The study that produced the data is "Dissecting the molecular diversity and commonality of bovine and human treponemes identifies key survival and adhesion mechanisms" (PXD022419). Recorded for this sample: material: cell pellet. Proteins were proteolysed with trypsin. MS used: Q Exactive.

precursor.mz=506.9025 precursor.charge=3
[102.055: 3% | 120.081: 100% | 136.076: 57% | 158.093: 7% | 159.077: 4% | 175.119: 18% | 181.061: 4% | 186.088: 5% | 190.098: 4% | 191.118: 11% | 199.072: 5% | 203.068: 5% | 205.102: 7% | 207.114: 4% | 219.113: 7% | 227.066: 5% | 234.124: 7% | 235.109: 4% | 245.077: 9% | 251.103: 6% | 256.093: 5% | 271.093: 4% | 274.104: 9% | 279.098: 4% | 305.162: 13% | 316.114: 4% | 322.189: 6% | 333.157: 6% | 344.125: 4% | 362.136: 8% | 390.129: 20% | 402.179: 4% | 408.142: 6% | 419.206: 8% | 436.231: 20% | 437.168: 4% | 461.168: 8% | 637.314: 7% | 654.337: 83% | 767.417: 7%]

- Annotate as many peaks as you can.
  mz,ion
175.119,y1+ +R
322.189,y2+ +F
436.231,y3+ +N
654.337,y5+ +FA
767.417,y6+ +I
245.077,b2+ +ED
408.142,b3+ +Y
158.093,y1-NH3+
305.162,y2-NH3+
419.206,y3-NH3+
637.314,y5-NH3+
227.066,b2-H2O+
390.129,b3-H2O+
461.168,b4-H2O+
102.055,a1+
159.077,internal AS
186.088,internal AN
191.118,internal FA-CO
203.068,internal SD
207.114,internal YA-CO
219.113,internal FA
235.109,internal YA
251.103,internal DY-CO
256.093,internal ASD-H2O
274.104,internal ASD
279.098,internal DY
333.157,internal FAN
437.168,internal DYAS
120.081,Imm-F
136.076,Imm-Y

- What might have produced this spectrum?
  EDYASDAIFANFR, 99%

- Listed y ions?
  y1, y2, y3, y5 and y6.

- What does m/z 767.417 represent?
  The peak at m/z 767.417 is y6+: the last 6 residues (IFANFR), charge 1+.

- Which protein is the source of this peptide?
  S-adenosyl-l-methionine hydroxide adenosyltransferase C-terminal domain-containing protein (HMPREF9195_00383, A0AA87TH62, Treponema medium), residues 153 to 165.

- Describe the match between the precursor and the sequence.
  By calculation the m/z is 506.9002, which means an error of +4.6 ppm.